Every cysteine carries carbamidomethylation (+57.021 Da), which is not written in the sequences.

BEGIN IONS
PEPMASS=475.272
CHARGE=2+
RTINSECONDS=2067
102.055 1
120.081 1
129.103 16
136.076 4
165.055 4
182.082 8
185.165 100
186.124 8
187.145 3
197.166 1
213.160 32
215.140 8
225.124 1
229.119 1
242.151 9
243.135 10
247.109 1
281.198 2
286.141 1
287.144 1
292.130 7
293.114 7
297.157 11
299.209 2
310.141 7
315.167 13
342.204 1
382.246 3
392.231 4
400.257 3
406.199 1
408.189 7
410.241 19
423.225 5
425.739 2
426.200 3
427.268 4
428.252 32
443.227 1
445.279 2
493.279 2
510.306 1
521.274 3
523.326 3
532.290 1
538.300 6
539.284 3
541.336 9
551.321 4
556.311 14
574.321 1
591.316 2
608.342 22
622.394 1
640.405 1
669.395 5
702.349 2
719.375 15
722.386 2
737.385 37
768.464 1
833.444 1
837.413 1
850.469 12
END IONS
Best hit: VLEGKIQY
Confidence in the match: firm
Mods: none | Calculated mass: 948.5280 Da | Taxon: Homo sapiens | Order taken from the database: none
Fragment ions:
182.082	y1
310.141	y2
423.225	y3
551.321	y4
608.342	y5
737.385	y6
850.469	y7
425.739	y7²⁺
213.160	b2
342.204	b3
640.405	b6
768.464	b7
292.130	y2-H2O
293.114	y2-NH3
406.199	y3-NH3
591.316	y5-NH3
719.375	y6-H2O
833.444	y7-NH3
622.394	b6-H2O
185.165	a2
186.124	GK internal
215.140	LE-CO internal
225.124	LE-H2O internal
242.151	IQ internal
243.135	LE internal
297.157	EGK-H2O internal
299.209	GKI internal
315.167	EGK internal
427.268	GKIQ internal
428.252	LEGK internal
102.055	immonium E
136.076	immonium Y

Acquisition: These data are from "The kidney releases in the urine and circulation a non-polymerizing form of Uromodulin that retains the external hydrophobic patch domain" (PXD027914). Source organism: Homo sapiens. Recorded for this sample: method: Orbitrap Fusion Lumos, chymotrypsin digest, EThcD. The sample was digested using chymotrypsin. Method used for fragmentation: HCD.